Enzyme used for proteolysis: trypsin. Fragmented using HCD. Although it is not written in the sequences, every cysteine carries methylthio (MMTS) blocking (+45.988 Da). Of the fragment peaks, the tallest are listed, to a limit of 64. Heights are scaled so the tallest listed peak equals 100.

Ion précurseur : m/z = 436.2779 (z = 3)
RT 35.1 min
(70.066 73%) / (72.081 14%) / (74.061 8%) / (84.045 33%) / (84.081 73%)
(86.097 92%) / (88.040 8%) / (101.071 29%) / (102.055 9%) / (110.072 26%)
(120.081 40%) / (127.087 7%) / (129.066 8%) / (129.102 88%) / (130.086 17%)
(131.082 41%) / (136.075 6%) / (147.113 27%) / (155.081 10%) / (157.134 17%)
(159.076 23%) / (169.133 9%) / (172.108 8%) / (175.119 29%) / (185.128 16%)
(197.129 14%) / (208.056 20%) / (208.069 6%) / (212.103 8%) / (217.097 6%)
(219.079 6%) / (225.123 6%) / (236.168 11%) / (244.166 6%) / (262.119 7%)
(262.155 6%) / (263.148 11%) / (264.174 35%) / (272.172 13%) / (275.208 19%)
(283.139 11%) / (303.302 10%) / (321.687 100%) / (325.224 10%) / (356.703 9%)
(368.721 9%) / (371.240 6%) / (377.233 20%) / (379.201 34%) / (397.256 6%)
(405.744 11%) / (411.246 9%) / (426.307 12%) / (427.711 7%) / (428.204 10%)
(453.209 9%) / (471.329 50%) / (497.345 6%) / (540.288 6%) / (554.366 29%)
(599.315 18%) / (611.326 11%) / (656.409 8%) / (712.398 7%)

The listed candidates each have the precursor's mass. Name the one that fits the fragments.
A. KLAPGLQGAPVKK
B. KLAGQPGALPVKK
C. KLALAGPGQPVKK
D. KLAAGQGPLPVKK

The answer is C, KLALAGPGQPVKK.

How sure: very strong
What each peak is: 147.113: y1, 74.061: y1^2, 275.208: y2, 471.329: y4, 236.168: y4^2, 656.409: y6, 377.233: y7^2, 405.744: y8^2, 426.307: b4, 497.345: b5, 554.366: b6, 129.102: y1-H2O, 130.086: y1-NH3, 368.721: y7-NH3^2, 212.103: int. GPG, 283.139: int. PGQ, 325.224: int. PVK, 70.066: immonium P, 72.081: immonium V, 84.045: immonium Q-NH3, 84.081: immonium K-NH3, 86.097: immonium L/I, 101.071: immonium Q